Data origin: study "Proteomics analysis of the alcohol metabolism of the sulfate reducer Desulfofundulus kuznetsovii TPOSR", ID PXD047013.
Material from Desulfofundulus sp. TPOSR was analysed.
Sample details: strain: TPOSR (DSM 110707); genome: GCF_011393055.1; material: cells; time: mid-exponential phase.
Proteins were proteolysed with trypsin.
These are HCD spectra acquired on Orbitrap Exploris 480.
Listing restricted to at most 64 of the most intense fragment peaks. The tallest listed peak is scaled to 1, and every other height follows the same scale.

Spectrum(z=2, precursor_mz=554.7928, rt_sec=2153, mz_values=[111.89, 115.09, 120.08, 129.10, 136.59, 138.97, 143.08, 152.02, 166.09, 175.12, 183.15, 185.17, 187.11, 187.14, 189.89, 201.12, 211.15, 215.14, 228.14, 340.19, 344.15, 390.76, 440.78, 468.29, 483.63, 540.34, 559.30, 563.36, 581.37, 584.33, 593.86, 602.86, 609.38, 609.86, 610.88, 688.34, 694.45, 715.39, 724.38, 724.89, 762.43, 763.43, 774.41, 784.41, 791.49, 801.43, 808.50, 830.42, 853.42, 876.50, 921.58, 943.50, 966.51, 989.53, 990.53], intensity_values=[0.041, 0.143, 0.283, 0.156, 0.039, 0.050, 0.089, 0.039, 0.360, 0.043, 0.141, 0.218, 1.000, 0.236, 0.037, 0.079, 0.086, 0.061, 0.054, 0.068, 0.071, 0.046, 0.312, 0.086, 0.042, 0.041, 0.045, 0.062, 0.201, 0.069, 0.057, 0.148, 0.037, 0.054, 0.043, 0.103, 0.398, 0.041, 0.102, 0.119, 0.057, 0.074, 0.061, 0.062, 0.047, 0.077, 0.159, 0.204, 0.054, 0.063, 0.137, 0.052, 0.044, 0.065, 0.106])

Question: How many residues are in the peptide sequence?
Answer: A total of 10 residues.

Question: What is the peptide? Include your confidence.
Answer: AALEKAMDLF (99%)

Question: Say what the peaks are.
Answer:
m/z 166.09: y1
m/z 724.38: y6
m/z 853.42: y7
m/z 966.51: y8
m/z 143.08: b2
m/z 715.39: b7
m/z 830.42: b8
m/z 943.50: b9
m/z 115.09: a2
m/z 120.08: Imm-F

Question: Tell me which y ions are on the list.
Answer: y1, y6, y7 and y8.